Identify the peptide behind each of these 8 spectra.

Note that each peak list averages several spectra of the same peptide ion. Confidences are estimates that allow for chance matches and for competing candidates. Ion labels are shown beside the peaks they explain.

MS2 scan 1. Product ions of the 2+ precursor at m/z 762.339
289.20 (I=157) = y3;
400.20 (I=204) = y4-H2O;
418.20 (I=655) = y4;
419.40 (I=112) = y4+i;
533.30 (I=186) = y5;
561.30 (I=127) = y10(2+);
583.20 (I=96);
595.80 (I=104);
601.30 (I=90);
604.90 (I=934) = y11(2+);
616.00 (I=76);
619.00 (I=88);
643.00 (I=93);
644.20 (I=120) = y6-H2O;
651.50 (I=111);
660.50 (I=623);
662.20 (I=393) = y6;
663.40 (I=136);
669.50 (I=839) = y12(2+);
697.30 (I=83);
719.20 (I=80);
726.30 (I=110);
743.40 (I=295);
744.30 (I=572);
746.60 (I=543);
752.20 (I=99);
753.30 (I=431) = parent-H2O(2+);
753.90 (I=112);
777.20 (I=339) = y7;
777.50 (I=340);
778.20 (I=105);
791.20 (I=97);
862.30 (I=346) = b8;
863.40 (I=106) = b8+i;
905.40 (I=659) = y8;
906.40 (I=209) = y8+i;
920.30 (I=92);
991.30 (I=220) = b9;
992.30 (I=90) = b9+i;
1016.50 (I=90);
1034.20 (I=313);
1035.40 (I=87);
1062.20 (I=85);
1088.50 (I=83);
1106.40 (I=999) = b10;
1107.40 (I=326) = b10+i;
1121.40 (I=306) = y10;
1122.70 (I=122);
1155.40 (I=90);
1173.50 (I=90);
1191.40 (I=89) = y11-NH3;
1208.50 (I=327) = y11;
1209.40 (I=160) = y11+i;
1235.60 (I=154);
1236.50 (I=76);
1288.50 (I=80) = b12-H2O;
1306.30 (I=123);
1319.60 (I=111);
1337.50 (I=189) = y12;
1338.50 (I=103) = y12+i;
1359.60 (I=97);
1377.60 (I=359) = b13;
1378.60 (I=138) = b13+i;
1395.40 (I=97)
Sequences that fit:
- SVESSEKDEDEAAK: 99%

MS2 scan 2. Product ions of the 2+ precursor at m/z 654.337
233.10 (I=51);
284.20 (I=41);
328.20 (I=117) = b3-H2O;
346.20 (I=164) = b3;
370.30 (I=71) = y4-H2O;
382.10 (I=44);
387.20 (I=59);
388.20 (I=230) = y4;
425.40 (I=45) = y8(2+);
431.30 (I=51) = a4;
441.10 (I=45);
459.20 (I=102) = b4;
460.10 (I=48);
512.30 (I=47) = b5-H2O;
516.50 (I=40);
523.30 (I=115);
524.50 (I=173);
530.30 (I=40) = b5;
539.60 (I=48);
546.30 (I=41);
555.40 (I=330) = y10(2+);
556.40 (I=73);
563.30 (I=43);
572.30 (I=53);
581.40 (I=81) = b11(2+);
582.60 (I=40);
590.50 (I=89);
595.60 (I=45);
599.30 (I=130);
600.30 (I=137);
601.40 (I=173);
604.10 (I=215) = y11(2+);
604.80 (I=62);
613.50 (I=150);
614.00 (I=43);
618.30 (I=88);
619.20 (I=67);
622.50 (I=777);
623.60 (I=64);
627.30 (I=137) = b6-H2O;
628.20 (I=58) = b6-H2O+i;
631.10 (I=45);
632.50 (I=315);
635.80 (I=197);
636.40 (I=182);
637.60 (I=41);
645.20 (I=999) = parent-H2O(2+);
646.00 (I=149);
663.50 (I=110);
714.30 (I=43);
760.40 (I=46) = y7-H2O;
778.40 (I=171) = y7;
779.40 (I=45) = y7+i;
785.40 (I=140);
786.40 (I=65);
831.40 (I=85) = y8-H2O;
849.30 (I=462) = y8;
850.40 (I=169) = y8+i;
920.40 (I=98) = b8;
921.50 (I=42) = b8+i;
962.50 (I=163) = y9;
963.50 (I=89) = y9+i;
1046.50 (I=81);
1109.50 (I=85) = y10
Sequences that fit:
- TPFIADM[Oxidation]KPSGK: 99%

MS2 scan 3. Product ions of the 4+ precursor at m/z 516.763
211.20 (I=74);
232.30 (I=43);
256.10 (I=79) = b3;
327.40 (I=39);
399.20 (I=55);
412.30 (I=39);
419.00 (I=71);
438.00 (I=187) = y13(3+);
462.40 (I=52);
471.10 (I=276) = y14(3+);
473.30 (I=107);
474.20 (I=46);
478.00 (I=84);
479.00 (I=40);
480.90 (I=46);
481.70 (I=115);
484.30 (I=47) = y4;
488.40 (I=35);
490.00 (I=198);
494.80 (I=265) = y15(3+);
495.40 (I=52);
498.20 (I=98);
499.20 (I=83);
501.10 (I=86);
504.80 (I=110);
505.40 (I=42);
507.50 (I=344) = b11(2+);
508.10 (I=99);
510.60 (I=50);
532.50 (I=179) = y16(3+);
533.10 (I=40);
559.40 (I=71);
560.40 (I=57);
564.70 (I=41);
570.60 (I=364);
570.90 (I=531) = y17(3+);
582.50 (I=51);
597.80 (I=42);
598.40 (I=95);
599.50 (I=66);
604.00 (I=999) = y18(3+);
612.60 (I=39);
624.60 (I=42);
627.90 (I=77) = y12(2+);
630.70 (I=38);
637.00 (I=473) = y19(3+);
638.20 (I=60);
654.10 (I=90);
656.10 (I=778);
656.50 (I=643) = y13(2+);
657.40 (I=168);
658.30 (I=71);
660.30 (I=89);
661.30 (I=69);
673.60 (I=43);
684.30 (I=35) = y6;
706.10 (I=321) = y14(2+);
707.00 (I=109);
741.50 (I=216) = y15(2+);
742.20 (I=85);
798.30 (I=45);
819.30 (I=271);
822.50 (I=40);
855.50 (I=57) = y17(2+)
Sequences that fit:
- VGVVDLAVGGM[Oxidation]HSAALSHDGR: 99%

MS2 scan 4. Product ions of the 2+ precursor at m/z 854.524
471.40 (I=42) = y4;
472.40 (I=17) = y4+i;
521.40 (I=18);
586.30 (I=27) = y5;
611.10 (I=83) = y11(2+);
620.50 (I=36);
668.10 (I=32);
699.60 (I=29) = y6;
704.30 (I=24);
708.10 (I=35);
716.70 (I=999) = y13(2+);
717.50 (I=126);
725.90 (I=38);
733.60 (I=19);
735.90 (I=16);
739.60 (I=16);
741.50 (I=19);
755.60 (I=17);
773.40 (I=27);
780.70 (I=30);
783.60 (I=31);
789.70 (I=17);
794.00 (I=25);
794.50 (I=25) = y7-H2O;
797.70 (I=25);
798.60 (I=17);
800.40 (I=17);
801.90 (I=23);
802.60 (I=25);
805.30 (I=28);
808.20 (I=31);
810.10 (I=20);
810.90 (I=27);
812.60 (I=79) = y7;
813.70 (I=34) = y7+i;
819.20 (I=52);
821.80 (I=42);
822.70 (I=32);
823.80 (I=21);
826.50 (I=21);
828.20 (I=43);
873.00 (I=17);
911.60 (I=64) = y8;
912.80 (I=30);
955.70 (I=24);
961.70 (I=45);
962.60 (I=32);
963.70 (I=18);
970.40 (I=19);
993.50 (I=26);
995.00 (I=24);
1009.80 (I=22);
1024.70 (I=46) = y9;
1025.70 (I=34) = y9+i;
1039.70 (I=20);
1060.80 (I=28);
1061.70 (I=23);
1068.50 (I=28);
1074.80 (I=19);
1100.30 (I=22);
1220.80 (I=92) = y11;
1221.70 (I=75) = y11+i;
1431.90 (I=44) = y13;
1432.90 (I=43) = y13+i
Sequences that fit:
- YIPNPVLVIIDVKPK: 99%

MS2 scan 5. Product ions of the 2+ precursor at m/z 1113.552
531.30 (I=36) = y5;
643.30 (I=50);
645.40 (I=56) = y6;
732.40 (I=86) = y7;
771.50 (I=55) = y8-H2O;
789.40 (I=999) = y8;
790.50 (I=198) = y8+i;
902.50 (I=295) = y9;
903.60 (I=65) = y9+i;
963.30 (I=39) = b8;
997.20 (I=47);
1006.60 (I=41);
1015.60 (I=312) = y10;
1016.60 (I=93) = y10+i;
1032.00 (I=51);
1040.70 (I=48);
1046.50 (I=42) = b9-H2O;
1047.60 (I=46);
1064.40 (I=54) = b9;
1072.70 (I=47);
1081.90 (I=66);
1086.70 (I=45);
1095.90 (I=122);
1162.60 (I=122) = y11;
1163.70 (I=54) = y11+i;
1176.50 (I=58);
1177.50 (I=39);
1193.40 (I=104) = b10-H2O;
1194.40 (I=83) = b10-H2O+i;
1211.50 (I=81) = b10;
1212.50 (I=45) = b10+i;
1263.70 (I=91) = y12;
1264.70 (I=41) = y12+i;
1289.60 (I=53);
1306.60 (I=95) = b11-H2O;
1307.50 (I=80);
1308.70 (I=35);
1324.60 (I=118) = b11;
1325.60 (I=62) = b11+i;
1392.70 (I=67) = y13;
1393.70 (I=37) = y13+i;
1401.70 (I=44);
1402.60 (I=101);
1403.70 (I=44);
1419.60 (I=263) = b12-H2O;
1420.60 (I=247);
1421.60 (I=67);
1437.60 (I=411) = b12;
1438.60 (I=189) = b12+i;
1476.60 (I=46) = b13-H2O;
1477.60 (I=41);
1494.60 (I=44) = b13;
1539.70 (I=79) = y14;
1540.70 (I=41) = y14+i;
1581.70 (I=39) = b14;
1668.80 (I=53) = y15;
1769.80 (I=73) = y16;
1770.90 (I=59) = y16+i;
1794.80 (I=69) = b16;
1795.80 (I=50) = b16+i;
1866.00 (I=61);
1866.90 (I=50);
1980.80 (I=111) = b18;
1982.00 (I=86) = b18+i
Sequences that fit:
- TNQLTEM[Oxidation]ETFLIGSNVADVK: 99%

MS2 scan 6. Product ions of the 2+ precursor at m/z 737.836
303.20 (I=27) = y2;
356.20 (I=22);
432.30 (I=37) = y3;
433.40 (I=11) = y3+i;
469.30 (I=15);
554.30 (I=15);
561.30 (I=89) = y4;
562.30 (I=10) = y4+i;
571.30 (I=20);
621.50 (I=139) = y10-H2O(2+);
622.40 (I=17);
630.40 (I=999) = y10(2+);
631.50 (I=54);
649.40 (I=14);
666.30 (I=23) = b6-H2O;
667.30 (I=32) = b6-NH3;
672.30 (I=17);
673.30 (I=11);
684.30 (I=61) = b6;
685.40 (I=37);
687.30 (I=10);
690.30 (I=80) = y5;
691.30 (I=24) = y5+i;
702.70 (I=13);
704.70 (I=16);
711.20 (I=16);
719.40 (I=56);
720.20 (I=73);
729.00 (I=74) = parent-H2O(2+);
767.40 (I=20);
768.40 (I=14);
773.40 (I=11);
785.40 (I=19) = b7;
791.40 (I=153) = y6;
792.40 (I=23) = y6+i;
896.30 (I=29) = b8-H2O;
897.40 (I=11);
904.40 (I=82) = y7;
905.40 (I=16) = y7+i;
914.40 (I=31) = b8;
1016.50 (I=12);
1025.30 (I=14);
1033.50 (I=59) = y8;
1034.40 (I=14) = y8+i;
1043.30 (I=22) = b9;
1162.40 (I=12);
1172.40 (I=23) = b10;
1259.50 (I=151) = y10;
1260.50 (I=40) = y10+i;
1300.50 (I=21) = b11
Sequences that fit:
- TNPEELTEEEQR: 99%

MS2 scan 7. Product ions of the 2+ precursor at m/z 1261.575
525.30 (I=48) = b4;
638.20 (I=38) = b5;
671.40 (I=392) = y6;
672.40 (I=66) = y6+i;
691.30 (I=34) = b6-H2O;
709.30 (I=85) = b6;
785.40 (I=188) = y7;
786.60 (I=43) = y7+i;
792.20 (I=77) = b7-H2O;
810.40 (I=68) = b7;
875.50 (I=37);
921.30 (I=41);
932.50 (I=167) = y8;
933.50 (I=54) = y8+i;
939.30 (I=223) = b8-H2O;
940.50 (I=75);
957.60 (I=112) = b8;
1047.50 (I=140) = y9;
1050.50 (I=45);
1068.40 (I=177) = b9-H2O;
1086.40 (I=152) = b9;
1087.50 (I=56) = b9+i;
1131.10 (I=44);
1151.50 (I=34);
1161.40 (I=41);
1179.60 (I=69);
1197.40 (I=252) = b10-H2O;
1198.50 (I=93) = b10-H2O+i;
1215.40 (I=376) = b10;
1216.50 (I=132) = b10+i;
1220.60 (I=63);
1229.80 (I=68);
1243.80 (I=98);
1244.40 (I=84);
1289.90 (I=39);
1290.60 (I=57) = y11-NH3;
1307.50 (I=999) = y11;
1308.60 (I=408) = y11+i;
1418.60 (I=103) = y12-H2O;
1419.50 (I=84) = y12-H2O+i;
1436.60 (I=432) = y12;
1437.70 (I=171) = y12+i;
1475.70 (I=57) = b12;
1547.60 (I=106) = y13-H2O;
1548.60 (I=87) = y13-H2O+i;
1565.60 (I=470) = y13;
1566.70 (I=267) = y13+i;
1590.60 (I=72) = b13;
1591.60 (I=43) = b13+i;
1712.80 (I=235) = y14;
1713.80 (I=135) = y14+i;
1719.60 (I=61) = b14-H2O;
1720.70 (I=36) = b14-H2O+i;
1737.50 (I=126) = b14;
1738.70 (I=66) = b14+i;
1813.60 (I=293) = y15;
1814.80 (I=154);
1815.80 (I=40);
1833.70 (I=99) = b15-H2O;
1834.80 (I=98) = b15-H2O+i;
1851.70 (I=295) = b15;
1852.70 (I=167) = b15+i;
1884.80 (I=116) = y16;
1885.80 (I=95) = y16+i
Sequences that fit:
- YVM[Oxidation]DLATFEEPYDFNPGQIEK: 99%

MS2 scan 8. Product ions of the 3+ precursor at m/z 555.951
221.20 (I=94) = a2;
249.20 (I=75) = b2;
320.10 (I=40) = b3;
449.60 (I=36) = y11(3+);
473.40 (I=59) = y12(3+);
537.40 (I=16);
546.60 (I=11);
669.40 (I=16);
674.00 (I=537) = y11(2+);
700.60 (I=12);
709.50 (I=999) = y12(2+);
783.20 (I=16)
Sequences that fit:
- TFAPEILSHFFSNR: 90%

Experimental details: The biological material was derived from Schizosaccharomyces pombe. Frag. method: CID. The fragment scans are low resolution (about ±0.5 m/z).